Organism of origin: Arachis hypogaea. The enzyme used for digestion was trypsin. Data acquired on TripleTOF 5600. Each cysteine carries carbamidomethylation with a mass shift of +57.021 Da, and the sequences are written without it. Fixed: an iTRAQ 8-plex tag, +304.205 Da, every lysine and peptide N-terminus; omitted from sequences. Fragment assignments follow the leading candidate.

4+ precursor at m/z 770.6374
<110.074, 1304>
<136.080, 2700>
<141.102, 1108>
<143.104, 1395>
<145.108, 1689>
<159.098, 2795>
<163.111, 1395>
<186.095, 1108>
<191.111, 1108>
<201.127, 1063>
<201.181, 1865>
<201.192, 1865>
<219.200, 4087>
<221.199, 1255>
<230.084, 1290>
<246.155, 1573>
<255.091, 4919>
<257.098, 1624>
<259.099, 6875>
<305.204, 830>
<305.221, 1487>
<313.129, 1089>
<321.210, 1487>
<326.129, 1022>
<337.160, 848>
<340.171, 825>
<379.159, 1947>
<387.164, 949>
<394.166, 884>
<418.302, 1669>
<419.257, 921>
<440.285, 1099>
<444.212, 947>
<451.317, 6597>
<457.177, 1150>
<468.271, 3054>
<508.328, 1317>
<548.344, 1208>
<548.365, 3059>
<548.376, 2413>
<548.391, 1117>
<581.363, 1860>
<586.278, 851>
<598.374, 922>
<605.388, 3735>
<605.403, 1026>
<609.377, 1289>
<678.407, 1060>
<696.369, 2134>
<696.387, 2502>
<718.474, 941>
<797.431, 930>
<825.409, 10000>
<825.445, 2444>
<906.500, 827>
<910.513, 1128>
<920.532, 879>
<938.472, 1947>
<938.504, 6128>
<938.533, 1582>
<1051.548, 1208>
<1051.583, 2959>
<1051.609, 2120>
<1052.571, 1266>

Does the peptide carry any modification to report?
Nope.

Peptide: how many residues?
Residues: 21.

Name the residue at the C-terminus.
It is lysine (K).

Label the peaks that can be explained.
y1: 451.32
y2: 548.38
y3: 605.39
y4: 718.47
b1: 468.27
b2: 581.36
b3: 696.39
b4: 825.45
b5: 938.50
b6: 1051.61
a1: 440.29
a4: 797.43
a5: 910.51

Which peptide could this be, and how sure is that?
YLDELILYDNMWDDGNSLGPK
Posterior probability: 0.99

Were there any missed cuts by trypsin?
No missed cleavages.